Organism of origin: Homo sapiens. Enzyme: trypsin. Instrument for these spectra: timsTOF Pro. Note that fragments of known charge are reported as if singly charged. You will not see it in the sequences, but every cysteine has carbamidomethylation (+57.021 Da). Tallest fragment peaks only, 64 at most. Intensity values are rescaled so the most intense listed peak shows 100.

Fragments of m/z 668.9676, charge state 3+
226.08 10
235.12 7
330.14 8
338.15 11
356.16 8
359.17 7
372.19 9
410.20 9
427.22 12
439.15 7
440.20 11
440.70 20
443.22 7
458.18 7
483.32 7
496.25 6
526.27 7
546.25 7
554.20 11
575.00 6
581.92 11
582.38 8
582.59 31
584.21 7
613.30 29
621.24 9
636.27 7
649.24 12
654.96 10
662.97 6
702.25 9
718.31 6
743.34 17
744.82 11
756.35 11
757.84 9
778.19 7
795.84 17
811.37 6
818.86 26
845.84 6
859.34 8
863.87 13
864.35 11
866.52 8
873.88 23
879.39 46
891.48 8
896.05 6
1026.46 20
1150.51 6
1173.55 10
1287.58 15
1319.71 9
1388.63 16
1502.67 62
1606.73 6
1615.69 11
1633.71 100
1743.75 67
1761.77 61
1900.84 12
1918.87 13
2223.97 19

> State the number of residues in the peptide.
It contains 18 residues.

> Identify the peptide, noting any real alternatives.
SGVQMNTNFFHESGLEAH
Estimated confidence: 99%
Lower-ranked matches: -

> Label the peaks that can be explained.
m/z 356.16: y3
m/z 235.12: y4 2+
m/z 526.27: y5
m/z 613.30: y6
m/z 879.39: y8
m/z 440.20: y8 2+
m/z 1026.46: y9
m/z 1287.58: y11
m/z 1388.63: y12
m/z 1502.67: y13
m/z 1633.71: y14
m/z 1761.77: y15
m/z 372.19: b4
m/z 338.15: y3-H2O
m/z 1615.69: y14-H2O
m/z 1743.75: y15-H2O
m/z 1900.84: y17-NH3
m/z 662.97: p-H2O 3+
m/z 330.14: int(NTN)
m/z 546.25: int(NFFH)

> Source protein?
Apolipoprotein B-100 (APOB, P04114), residues 897 to 914.